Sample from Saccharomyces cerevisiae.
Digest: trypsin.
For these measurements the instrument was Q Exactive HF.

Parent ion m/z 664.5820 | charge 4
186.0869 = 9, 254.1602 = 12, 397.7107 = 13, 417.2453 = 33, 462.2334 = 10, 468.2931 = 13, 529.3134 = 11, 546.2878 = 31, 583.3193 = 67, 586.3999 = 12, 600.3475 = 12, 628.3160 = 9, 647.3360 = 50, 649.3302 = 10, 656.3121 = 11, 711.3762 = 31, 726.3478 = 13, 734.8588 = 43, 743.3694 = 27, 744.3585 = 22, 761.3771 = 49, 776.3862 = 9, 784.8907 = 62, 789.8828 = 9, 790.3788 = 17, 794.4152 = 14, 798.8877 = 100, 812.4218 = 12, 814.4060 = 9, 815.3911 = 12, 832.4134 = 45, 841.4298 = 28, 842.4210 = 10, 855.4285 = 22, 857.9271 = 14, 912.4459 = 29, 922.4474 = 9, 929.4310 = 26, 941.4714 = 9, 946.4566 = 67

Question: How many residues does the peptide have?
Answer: Its length is 23 residues.

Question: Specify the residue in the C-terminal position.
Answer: Arginine, written R.

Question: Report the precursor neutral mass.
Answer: 2654.299 Da, from (m/z − 1.00728) × 4.

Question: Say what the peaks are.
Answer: y3 417.2453 | y4 546.2878 | y5 647.3360 | y6 761.3771 | y7 832.4134 | y8 946.4566 | y15(2+) 857.9271 | y16(2+) 922.4474 | b2 254.1602 | b4 468.2931 | b5 583.3193 | b6 711.3762 | b7 812.4218 | b8 941.4714 | b11(2+) 649.3302 | b13(2+) 734.8588 | b14(2+) 798.8877 | b15(2+) 855.4285 | b16(2+) 912.4459 | y6-18 743.3694 | y6-17 744.3585 | y7-18 814.4060 | y7-17 815.3911 | y8-17 929.4310 | b7-18 794.4152 | b7-18(2+) 397.7107 | b8-18(2+) 462.2334 | b13-17(2+) 726.3478 | b14-18(2+) 789.8828 | b14-17(2+) 790.3788 | int NA 186.0869

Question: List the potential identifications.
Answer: RPTLDQTEAERGNQLNANTELER
Est. probability: 0.99

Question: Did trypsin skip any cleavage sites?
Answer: 1, after R11.

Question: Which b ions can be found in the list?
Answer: b2, b4, b5, b6, b7, b8, b11, b13, b14, b15 and b16.

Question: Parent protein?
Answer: E3 ubiquitin-protein ligase RSP5 (RSP5, P39940), residues 259 to 281.